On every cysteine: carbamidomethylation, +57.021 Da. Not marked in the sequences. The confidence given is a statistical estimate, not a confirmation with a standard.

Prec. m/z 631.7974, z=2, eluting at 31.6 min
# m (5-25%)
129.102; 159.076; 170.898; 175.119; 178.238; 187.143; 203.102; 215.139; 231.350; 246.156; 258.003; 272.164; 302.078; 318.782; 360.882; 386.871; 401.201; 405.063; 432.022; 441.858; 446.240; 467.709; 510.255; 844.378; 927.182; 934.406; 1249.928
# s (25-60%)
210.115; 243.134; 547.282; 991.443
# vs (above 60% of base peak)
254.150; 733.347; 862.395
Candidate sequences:
#1 GTLEEGETAEAR (confident)
Mods: none; Theoretical neutral mass: 1261.5786 Da; Matched intensity: 70%; Backbone bonds with an ion: 8 of 11; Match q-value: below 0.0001; Order not shown by the fragments: G1-T2, G6-E7, A9-E10
Marked peaks:
159.076	b2
175.119	y1
187.143	TL-CO internal
215.139	TL internal
243.134	LE internal
246.156	y2
254.150	b3-H2O
272.164	b3
401.201	b4
446.240	y4
547.282	y5
733.347	y7
844.378	y8-H2O
862.395	y8
991.443	y9

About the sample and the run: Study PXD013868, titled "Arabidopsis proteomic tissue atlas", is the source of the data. Material from Arabidopsis thaliana was analysed. Sample conditions: strain: Columbia-0; genotype: wild type. Proteins were digested with trypsin. Acquisition: HCD on Q Exactive HF.